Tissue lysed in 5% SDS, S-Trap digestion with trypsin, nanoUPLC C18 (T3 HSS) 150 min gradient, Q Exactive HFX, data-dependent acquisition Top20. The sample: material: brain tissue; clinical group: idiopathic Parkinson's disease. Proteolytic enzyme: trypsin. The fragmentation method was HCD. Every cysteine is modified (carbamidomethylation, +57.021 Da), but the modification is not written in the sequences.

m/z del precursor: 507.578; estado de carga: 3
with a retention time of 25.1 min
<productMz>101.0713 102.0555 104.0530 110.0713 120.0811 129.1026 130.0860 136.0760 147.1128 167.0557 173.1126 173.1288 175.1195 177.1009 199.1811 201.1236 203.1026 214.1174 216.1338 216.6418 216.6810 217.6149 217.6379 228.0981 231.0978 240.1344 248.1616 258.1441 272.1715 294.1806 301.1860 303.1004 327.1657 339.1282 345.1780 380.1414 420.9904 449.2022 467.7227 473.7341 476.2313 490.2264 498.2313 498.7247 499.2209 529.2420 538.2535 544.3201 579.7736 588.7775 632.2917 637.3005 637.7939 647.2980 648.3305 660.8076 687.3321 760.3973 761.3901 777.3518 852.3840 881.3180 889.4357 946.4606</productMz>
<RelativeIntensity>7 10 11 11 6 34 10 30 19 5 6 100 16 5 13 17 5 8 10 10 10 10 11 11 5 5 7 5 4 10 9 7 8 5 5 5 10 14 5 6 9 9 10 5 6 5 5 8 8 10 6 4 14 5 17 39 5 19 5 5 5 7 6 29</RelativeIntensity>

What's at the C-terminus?
It is lysine (K).

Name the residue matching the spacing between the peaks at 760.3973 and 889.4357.
Between the peaks lies a gap of 129.0384, matching glutamate (E), for which the residue mass is 129.0426.

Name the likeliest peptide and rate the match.
SLGSTEGESESRPGK (99%)

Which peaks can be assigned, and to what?
E immonium (102.0555) | y(1)-H2O (129.1026) | y(1)-NH3 (130.0860) | y(1) (147.1128) | a(2) (173.1288) | b(2) (201.1236) | int(TE-CO) (203.1026) | int(TE) (231.0978) | b(3)-H2O (240.1344) | b(3) (258.1441) | y(3) (301.1860) | b(4)-H2O (327.1657) | b(4) (345.1780) | y(9)(2+) (473.7341) | y(10)-H2O(2+) (529.2420) | y(10)(2+) (538.2535) | y(5) (544.3201) | y(11)-H2O(2+) (579.7736) | y(11)(2+) (588.7775) | b(7) (632.2917) | y(13)(2+) (660.8076) | y(7) (760.3973) | y(8) (889.4357) | y(9) (946.4606)

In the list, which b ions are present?
b2, b3, b4 and b7.

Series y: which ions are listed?
y1, y3, y5, y7, y8, y9, y10, y11 and y13.

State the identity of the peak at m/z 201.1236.
At m/z 201.1236: b(2), corresponding to the first 2 residues (SL), charge 1+.

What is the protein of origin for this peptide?
Regulator of G-protein signaling 14 (RGS14, O43566), residues 288 to 302.